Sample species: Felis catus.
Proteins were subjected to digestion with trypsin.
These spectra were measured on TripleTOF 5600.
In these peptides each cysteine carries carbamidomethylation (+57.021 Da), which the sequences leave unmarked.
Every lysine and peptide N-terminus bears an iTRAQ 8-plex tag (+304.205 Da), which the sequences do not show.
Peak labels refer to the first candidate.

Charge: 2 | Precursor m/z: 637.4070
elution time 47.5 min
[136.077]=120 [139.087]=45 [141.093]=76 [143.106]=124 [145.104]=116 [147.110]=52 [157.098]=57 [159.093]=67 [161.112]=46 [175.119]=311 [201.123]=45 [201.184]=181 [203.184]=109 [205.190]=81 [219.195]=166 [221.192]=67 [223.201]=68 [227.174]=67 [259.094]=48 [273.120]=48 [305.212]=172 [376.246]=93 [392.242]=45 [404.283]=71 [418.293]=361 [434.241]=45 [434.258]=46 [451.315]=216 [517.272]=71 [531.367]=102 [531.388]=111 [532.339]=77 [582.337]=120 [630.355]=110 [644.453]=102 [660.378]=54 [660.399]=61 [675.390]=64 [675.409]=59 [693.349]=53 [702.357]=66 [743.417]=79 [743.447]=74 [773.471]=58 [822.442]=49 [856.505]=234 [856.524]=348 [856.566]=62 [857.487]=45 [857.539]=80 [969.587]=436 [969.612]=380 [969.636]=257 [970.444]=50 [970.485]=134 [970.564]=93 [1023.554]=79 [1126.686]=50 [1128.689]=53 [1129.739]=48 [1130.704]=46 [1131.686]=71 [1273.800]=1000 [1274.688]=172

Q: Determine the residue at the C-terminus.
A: Arginine (R)

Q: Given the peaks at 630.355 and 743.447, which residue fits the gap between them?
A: A residue mass of 113.084, that of leucine or isoleucine (L/I), matches the observed gap of 113.092.

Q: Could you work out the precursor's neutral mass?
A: Taking the proton mass 1.00728 off the m/z and then multiplying by 2 gives 1272.799 Da.

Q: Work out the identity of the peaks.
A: 418.293 = b1, 856.524 = y8, 175.119 = y1, 305.212 = tag ion, 531.388 = b2, 630.355 = y6, 644.453 = b3, 743.447 = y7, 517.272 = y5, 273.120 = y2-NH3

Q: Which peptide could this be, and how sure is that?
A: LLLLAGVDR
Match confidence: 99%